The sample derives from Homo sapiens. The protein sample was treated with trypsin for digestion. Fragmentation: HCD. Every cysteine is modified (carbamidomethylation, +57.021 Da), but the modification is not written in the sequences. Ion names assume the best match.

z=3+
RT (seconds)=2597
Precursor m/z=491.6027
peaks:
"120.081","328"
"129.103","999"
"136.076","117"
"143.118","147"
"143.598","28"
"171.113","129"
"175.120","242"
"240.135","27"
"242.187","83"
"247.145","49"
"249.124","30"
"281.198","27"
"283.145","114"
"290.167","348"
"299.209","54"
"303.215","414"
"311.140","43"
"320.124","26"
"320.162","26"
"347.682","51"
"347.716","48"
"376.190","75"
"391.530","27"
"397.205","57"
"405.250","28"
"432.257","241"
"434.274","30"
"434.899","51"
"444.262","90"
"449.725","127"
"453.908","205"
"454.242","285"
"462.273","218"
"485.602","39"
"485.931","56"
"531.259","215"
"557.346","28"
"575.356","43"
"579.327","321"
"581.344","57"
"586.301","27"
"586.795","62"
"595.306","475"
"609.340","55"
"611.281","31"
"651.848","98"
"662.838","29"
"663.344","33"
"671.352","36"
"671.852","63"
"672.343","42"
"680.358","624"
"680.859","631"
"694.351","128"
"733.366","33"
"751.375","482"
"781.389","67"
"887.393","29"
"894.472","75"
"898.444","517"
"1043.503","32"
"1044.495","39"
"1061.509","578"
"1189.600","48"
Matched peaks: 175.120 (y1 +R), 303.215 (y2 +K), 432.257 (y3 +E), 579.327 (y4 +F), 290.167 (y4^2), 694.351 (y5 +D), 347.682 (y5^2), 751.375 (y6 +G), 376.190 (y6^2), 898.444 (y7 +F), 449.725 (y7^2), 1061.509 (y8 +Y), 531.259 (y8^2), 1189.600 (y9 +K), 595.306 (y9^2), 397.205 (y9^3), 651.848 (y10^2 +L), 434.899 (y10^3), 680.358 (y11^2 +G), 453.908 (y11^3), 171.113 (b2 +IG), 575.356 (b5 +LKY), 894.472 (b8 +FGD), 143.598 (y2-NH3^2), 733.366 (y6-H2O), 1043.503 (y8-H2O), 586.301 (y9-H2O^2), 586.795 (y9-NH3^2), 671.352 (y11-H2O^2), 671.852 (y11-NH3^2), 557.346 (b5-H2O), 143.118 (a2), 485.602 (parent-H2O^3), 485.931 (parent-NH3^3), 242.187 (internal-LK), 283.145 (internal-YF-CO), 299.209 (internal-GLK), 311.140 (internal-YF), 320.124 (internal-FGD), 405.250 (internal-LKY), 462.273 (internal-GLKY), 120.081 (immonium F), 136.076 (immonium Y), 454.242 (y11^3 iso1), 680.859 (y11^2 iso1)
Assignment: IGLKYFGDFEKR
Probability: 0.99
Other contenders: n/a
Mods: none; Calculated monoisotopic mass: 1471.7823 Da; Precursor mass error: +2.7 ppm; Explained intensity: 82%; Cleavages seen: 11 of 11; Organism: Homo sapiens; Observed mass: 1471.786 Da; Order not shown by the fragments: none